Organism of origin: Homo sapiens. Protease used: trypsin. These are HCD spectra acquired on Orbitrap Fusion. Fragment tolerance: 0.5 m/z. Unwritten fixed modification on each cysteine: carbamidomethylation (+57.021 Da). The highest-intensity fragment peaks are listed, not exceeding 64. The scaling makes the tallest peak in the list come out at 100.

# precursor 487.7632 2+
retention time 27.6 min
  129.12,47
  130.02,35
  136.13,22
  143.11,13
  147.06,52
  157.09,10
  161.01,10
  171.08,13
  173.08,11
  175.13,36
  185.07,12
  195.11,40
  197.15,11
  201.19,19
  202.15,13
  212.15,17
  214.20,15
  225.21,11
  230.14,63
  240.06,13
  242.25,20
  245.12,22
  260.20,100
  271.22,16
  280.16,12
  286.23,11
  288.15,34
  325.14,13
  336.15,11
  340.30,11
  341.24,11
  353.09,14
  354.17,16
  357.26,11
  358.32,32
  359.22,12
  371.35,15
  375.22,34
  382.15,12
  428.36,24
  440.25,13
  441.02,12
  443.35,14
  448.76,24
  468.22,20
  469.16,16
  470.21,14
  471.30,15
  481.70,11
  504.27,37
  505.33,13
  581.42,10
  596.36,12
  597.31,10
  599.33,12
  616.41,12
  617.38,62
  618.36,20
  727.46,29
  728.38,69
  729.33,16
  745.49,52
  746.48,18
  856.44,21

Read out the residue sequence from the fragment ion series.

From precursor m/z 487.7632 and charge 2+, the neutral mass comes to 973.512 Da.

y ladder (C-terminus first), start = water + proton (19.018):
y1 147.06: +128.04 = K/Q
y2 260.20: +113.14 = L/I
y3 375.22: +115.02 = D
y4 504.27: +129.05 = E
y5 617.38: +113.11 = L/I
y6 745.49: +128.11 = K/Q
Taking the last y ion from MH+ leaves 229.03 = a gap consistent with D + N, or K/Q + T

In the b series, reading runs from the N-terminus and begins at a proton (1.007):
b2 230.14: +229.13 = a gap consistent with D + N, or K/Q + T
b3 358.32: +128.18 = K/Q
b4 471.30: +112.98 = L/I

Together the steps give <gap 229.13>(K/Q)LEDL(K/Q), with each open stretch written as its mass. L is written for L/I.

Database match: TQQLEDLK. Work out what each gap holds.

Gap 229.13 -> TQ (229.106)
Its calculated mass is 973.508 Da, and the precursor gives 973.512.

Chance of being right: 99%
Peak identities: 129.12 y1-H2O, 147.06 y1, 212.15 b2-H2O, 230.14 b2, 260.20 y2, 341.24 b3-NH3, 357.26 y3-H2O, 358.32 b3, 375.22 y3, 471.30 b4, 504.27 y4, 505.33 y4 13C, 599.33 y5-H2O, 617.38 y5, 618.36 y5 13C, 745.49 y6, 746.48 y6 13C, 856.44 y7-NH3